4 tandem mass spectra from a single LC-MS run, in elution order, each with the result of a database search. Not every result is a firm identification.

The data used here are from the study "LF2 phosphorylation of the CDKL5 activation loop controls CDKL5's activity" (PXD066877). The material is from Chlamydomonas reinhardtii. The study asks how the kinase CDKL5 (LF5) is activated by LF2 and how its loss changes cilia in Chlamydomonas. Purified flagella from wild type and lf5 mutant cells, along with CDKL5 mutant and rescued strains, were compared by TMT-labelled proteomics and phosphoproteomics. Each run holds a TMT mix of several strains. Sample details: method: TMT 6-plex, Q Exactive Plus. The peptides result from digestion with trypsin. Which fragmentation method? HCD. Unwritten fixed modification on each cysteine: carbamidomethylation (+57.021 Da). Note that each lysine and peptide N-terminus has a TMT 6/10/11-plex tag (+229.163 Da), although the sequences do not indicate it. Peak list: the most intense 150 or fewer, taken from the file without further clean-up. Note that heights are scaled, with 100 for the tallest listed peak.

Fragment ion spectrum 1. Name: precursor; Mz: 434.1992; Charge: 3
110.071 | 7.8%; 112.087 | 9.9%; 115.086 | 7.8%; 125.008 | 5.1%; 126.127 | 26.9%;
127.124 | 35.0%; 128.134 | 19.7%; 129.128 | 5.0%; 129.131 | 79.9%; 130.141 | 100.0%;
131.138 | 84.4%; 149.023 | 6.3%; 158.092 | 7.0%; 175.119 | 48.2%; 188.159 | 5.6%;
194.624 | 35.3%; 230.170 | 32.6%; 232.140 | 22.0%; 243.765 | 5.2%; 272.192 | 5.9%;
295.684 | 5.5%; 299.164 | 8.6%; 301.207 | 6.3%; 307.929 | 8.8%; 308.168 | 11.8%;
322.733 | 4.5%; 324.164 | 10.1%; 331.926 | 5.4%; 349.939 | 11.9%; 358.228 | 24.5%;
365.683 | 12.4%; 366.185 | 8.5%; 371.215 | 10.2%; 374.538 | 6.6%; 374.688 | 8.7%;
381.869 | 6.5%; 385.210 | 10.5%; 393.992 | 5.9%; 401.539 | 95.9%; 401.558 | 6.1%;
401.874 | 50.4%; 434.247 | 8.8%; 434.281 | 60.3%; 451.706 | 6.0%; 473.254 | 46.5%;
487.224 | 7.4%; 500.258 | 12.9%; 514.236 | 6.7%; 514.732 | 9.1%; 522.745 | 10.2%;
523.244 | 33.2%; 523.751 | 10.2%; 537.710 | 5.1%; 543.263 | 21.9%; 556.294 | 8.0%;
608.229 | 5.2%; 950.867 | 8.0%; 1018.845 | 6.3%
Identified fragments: [(175.12, "y1 +R"), (232.14, "y2 +G"), (194.62, "y3²⁺ +R"), (324.16, "y6²⁺ +SGD"), (301.21, "b1 +A"), (358.23, "b2 +G"), (473.25, "b3 +D"), (158.09, "y1-NH3"), (371.22, "y3-NH3"), (543.26, "y5-NH3"), (365.68, "y7-H3PO4²⁺"), (451.71, "y9-H3PO4²⁺"), (556.29, "b4-H3PO4"), (401.54, "p-H3PO4³⁺"), (112.09, "imm(R-NH3)"), (230.17, "intact tag"), (126.13, "tag reporter"), (127.12, "tag reporter"), (128.13, "tag reporter"), (129.13, "tag reporter"), (129.13, "tag reporter"), (130.14, "tag reporter"), (131.14, "tag reporter"), (366.19, "y7-H3PO4²⁺ M+1"), (401.87, "p-H3PO4³⁺ M+1")]
Candidate: AGDT[Phospho]SGDRGR
Confidence in the match: 75%
Competing matches: AGDTS[Phospho]GDRGR (15%)
Protein: Uncharacterized protein (CHLRE_06g308650v5, A0A2K3DRI4)

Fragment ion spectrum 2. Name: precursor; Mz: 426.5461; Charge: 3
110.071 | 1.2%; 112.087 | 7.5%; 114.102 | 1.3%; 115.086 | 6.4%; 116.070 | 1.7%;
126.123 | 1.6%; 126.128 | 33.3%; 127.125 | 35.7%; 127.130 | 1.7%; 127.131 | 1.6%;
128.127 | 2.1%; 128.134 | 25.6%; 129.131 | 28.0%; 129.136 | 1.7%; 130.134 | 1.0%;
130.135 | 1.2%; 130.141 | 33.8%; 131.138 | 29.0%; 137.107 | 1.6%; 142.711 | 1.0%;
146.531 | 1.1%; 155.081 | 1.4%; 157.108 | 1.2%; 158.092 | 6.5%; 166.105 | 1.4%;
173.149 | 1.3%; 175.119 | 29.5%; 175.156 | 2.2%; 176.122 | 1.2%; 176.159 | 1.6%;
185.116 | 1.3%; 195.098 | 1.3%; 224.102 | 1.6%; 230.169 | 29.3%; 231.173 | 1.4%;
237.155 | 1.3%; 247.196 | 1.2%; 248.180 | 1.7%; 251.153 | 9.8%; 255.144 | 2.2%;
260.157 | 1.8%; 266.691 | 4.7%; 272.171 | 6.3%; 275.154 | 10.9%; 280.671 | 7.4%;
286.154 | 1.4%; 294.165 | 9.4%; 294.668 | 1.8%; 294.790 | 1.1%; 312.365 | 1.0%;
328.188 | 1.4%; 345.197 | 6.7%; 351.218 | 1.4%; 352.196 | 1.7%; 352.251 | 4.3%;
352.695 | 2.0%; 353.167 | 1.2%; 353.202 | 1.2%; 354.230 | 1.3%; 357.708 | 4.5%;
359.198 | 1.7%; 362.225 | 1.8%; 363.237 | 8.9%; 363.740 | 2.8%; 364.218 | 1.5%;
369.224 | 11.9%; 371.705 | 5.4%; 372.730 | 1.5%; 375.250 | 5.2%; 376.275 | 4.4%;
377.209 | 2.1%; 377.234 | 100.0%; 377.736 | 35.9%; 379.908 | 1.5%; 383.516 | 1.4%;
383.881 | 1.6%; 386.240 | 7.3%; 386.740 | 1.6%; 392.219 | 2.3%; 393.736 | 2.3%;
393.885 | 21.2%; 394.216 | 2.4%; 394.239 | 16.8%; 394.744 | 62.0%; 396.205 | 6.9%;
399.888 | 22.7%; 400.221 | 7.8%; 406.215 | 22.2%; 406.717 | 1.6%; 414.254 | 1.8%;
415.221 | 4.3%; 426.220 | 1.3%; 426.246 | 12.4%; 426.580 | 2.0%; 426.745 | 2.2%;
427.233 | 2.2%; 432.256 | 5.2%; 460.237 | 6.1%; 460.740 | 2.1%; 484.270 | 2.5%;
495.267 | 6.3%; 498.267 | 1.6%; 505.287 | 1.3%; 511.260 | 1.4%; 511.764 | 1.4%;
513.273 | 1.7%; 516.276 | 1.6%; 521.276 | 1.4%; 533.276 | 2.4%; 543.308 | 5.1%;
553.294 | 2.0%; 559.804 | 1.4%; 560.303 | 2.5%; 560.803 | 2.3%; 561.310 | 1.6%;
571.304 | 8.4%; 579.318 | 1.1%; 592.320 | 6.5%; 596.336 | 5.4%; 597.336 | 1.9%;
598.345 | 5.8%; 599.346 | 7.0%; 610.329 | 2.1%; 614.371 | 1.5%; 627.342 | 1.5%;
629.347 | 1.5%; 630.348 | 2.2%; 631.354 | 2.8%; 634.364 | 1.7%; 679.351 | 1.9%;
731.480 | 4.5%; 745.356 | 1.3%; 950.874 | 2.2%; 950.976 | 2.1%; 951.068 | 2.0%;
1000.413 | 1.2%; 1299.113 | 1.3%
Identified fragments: [(175.12, "y1 +R"), (272.17, "y2 +P"), (369.22, "y3 +P"), (185.12, "y3²⁺"), (345.20, "b1 +D"), (251.15, "b2²⁺ +R"), (371.71, "b5²⁺ +SPG"), (157.11, "y1-H2O"), (158.09, "y1-NH3"), (255.14, "y2-NH3"), (352.20, "y3-NH3"), (495.27, "y5-H3PO4"), (592.32, "y6-H3PO4"), (679.35, "y7-H3PO4"), (484.27, "b2-NH3"), (571.30, "b3-NH3"), (286.15, "b3-NH3²⁺"), (406.22, "b6-H3PO4²⁺"), (393.89, "p-H3PO4³⁺"), (112.09, "imm(R-NH3)"), (230.17, "intact tag"), (126.12, "tag reporter"), (126.13, "tag reporter"), (127.13, "tag reporter"), (127.13, "tag reporter"), (127.13, "tag reporter"), (128.13, "tag reporter"), (128.13, "tag reporter"), (129.13, "tag reporter"), (129.14, "tag reporter"), (130.13, "tag reporter"), (130.14, "tag reporter"), (130.14, "tag reporter"), (131.14, "tag reporter"), (176.12, "y1 M+1"), (231.17, "intact tag M+1"), (394.22, "p-H3PO4³⁺ M+1"), (406.72, "b6-H3PO4²⁺ M+1")]
Candidate: DRSPGS[Phospho]PPR
Confidence in the match: 90%
Cleavages seen: 6 of 8 | Protein: Uncharacterized protein (CHLRE_16g674600v5, A0A2K3CVH4) | Residues whose order the peaks leave open: S3-G5

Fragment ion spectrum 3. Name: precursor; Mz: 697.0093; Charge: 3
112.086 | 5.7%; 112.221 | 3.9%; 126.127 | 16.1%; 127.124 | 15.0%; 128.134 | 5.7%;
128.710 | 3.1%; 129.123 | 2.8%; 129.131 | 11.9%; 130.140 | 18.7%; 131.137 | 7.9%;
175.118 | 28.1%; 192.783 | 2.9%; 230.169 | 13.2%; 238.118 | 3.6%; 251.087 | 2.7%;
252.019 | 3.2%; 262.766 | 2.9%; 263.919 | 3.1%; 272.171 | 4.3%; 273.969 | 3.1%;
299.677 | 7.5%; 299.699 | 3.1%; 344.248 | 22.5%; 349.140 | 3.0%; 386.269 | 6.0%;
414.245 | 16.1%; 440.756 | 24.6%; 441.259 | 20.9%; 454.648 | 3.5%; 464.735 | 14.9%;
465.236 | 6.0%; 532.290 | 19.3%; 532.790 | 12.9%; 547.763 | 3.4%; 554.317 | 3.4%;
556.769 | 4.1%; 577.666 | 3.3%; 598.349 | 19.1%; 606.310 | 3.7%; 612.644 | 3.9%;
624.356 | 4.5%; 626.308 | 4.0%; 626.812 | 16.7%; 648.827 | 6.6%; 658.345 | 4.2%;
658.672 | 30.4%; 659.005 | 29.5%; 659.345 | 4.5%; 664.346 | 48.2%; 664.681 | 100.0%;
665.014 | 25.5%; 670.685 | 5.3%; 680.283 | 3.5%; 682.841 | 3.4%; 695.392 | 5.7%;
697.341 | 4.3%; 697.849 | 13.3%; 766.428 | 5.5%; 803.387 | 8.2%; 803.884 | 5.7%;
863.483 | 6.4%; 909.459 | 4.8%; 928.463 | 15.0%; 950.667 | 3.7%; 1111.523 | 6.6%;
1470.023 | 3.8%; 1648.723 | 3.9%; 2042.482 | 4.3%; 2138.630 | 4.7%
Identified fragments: [(175.12, "y1 +R"), (414.25, "y4 +PAA"), (440.76, "y9²⁺"), (386.27, "b1 +R"), (598.35, "b3 +PD"), (299.68, "b3²⁺"), (928.46, "b7"), (464.74, "b7²⁺"), (624.36, "y6-NH3"), (695.39, "y7-NH3"), (766.43, "y8-NH3"), (863.48, "y9-NH3"), (532.29, "y11-H3PO4²⁺"), (803.39, "y17-H3PO4²⁺"), (1111.52, "b9-H3PO4"), (664.35, "p-H3PO4³⁺"), (112.09, "imm(R-NH3)"), (230.17, "intact tag"), (126.13, "tag reporter"), (127.12, "tag reporter"), (128.13, "tag reporter"), (129.13, "tag reporter"), (130.14, "tag reporter"), (131.14, "tag reporter"), (441.26, "y9²⁺ M+1"), (465.24, "b7²⁺ M+1"), (532.79, "y11-H3PO4²⁺ M+1"), (664.68, "p-H3PO4³⁺ M+1"), (665.01, "p-H3PO4³⁺ M+2"), (803.88, "y17-H3PO4²⁺ M+1")]
Candidate: RPDGASDNS[Phospho]PAAARPAAR
Confidence in the match: 90%
Cleavages seen: 6 of 17 | Protein: Probable ubiquitin carboxyl-terminal hydrolase MINDY-4 (CHLRE_06g286600v5, A0A2K3DQ08) | Residues whose order the peaks leave open: P2-D3, G4-D7, N8-S9, P10-R14, P15-A17

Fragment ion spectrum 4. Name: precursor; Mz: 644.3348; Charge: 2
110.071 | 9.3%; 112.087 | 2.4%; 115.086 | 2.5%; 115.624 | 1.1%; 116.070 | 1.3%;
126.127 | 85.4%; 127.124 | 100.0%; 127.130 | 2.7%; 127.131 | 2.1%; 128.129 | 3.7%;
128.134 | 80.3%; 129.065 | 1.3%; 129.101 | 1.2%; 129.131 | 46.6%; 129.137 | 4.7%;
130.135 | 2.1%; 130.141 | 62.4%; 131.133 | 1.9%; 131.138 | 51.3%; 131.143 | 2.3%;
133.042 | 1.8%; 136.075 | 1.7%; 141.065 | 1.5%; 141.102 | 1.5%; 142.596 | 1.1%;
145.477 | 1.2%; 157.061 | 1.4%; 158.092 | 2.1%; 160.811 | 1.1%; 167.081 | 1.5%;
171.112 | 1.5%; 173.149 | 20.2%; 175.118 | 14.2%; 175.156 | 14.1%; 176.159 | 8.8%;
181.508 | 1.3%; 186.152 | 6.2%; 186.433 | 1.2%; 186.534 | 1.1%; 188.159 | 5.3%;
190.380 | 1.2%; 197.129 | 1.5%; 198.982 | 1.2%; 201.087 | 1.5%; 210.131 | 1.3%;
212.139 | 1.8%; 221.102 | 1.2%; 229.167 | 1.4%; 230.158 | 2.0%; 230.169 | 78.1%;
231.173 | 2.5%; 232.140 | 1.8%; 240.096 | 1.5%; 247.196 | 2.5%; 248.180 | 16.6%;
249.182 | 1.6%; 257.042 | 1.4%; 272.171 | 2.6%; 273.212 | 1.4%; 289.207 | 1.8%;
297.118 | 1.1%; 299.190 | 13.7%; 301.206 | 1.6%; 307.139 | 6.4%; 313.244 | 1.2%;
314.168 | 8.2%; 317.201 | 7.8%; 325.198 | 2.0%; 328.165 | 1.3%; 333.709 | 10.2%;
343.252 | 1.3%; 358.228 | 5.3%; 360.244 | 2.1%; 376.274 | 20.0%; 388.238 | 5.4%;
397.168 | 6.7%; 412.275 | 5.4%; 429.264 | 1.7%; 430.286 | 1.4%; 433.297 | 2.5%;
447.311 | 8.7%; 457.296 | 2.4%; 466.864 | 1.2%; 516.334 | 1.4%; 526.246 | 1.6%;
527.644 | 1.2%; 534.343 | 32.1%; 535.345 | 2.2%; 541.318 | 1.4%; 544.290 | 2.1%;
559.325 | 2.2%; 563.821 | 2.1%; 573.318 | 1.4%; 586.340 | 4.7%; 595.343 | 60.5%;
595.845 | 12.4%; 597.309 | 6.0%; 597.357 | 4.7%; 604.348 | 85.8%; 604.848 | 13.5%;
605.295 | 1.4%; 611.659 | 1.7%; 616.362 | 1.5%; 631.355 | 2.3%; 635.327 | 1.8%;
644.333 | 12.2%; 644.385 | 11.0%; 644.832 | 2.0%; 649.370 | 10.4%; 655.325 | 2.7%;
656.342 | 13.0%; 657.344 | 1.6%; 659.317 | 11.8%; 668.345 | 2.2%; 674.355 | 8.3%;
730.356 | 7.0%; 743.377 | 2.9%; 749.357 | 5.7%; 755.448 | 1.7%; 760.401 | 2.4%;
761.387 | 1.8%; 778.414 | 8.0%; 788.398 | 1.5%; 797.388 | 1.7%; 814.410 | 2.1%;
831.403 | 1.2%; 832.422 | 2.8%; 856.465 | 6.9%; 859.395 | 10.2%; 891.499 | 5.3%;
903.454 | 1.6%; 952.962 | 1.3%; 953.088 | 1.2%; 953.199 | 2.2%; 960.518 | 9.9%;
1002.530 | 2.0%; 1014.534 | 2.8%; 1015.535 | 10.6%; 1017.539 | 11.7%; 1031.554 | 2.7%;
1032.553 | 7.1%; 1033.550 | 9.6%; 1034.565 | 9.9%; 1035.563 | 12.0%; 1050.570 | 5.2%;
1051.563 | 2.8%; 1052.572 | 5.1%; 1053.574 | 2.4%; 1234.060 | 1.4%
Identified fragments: [(376.27, "y1 +K"), (447.31, "y2 +A"), (534.34, "y3 +S"), (649.37, "y4 +D"), (778.41, "y5 +E"), (891.50, "y6 +L"), (397.17, "b1 +S[Phospho]"), (430.29, "y2-NH3"), (516.33, "y3-H2O"), (631.36, "y4-H2O"), (760.40, "y5-H2O"), (761.39, "y5-NH3"), (412.28, "b2-H3PO4"), (541.32, "b3-H3PO4"), (656.34, "b4-H3PO4"), (743.38, "b5-H3PO4"), (814.41, "b6-H3PO4"), (595.34, "p-H3PO4²⁺"), (635.33, "p-H2O²⁺"), (644.33, "p²⁺"), (230.17, "intact tag"), (126.13, "tag reporter"), (127.12, "tag reporter"), (127.13, "tag reporter"), (127.13, "tag reporter"), (128.13, "tag reporter"), (128.13, "tag reporter"), (129.13, "tag reporter"), (129.14, "tag reporter"), (130.14, "tag reporter"), (130.14, "tag reporter"), (131.13, "tag reporter"), (131.14, "tag reporter"), (131.14, "tag reporter"), (231.17, "intact tag M+1"), (535.35, "y3 M+1"), (595.85, "p-H3PO4²⁺ M+1"), (644.83, "p²⁺ M+1"), (657.34, "b4-H3PO4 M+1")]
Candidate: S[Phospho]LEDSAK
Confidence in the match: 98%
Cleavages seen: 6 of 6 | Protein: Protein kinase domain-containing protein (CHLRE_01g002550v5, A0A2K3E4T2) | Residues whose order the peaks leave open: none